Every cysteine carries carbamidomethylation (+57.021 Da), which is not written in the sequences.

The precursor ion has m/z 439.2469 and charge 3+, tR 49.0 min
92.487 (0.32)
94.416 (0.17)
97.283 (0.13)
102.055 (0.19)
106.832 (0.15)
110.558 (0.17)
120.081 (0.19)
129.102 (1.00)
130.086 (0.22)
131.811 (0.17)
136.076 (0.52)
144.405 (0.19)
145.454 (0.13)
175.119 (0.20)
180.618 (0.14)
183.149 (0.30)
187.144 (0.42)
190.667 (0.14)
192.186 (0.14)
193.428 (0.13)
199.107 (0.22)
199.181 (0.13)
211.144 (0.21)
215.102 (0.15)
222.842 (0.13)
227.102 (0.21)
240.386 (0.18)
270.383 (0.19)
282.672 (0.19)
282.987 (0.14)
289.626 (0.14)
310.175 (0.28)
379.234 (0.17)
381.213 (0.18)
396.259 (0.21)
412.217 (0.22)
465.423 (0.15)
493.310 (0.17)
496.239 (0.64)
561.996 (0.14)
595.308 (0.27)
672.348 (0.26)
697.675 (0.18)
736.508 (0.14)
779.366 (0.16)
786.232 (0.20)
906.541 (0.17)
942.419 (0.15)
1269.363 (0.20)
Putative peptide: GKPIPEVVDAYK - very high
PTMs: none; Bond coverage: 6 of 11; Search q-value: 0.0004; Species: Sparus aurata; Neutral mass: 1314.719 Da
Peak labels: 102.06 (Imm-E), 129.10 (y1-H2O), 130.09 (y1-NH3), 136.08 (Imm-Y), 310.18 (y2), 379.23 (b4-NH3), 381.21 (y3), 396.26 (b4), 412.22 (y7²⁺), 493.31 (b5), 496.24 (y4), 595.31 (y5)

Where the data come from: The material is from Sparus aurata. Experimental condition: material: liver; trial: net handling; time: 45 days. Proteolytic enzyme: trypsin. Run on Q Exactive.